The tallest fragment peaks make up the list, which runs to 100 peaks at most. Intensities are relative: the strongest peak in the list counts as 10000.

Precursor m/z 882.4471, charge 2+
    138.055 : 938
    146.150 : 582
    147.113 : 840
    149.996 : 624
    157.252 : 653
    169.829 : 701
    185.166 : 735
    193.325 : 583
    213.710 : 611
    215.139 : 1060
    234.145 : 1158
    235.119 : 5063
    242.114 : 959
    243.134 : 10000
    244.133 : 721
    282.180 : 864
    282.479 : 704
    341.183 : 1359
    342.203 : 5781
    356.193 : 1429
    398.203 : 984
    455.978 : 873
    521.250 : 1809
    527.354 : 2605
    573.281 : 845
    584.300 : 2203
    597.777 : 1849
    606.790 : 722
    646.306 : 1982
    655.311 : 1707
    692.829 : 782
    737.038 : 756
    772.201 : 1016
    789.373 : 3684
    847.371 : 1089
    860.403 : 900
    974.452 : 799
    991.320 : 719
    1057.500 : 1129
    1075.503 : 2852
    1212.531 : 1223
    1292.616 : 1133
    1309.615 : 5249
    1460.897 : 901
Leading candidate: LEVIPHTNAPNDQTSK (near certain)
Theoretical neutral mass: 1762.8850 Da; Observed mass: 1762.880 Da; Residues whose order the peaks leave open: L1-E2, P10-T14
Labelled peaks:
243.134  b2
342.203  b3
1309.615  y12
235.119  internal-PH
789.373  y7
1075.503  y10
646.306  y12-H2O(2+)
597.777  y11-H2O(2+)
521.250  internal-PHTNA
655.311  y12(2+)
234.145  y2
1057.500  y10-H2O
215.139  a2
860.403  y8
147.113  y1
974.452  y9
606.790  y11(2+)

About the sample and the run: Protease for the digest: trypsin. Instrument: Q Exactive, HCD.